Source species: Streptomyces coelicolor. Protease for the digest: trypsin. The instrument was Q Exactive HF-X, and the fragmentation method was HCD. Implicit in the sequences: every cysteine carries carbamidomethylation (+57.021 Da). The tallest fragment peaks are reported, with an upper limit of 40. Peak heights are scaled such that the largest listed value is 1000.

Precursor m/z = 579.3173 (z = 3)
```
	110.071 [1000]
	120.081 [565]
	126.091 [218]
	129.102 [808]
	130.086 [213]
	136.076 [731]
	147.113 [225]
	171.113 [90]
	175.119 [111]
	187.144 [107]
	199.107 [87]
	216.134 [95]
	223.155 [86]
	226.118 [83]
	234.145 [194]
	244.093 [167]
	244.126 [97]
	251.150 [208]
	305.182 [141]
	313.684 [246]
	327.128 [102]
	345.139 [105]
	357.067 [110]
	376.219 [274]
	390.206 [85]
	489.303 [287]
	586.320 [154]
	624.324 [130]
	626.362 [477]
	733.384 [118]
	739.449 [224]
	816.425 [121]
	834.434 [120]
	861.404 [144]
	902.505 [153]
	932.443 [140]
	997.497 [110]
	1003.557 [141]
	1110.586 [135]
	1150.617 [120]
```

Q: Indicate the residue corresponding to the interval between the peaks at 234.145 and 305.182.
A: The spacing of 71.037 matches alanine (A), whose residue mass is 71.037.

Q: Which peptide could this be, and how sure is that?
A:
- KDQTLFTYLHLAASK: 99%

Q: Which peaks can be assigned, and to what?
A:
m/z 110.07: immonium H
m/z 129.10: y1-H2O
m/z 136.08: immonium Y
m/z 120.08: immonium F
m/z 626.36: y6
m/z 489.30: y5
m/z 376.22: y4
m/z 313.68: y6++
m/z 147.11: y1
m/z 739.45: y7
m/z 130.09: y1-NH3
m/z 251.15: LH internal
m/z 234.15: y2
m/z 244.09: DQ internal
m/z 586.32: b5
m/z 902.51: y8
m/z 305.18: y3
m/z 1003.56: y9
m/z 1110.59: b9
m/z 624.32: b10++
m/z 816.43: b7-H2O
m/z 834.43: b7
m/z 1150.62: y10
m/z 733.38: b6
m/z 997.50: b8
m/z 345.14: DQT internal
m/z 327.13: DQT-H2O internal
m/z 244.13: b2
m/z 216.13: a2
m/z 223.16: LH-CO internal
m/z 226.12: b2-H2O

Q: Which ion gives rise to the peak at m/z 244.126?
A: The peak at m/z 244.126 comes from b2, that is, the first 2 residues (KD), charge 1+.

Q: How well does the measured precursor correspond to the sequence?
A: The computed m/z is 579.3174; the error is therefore -0.2 ppm.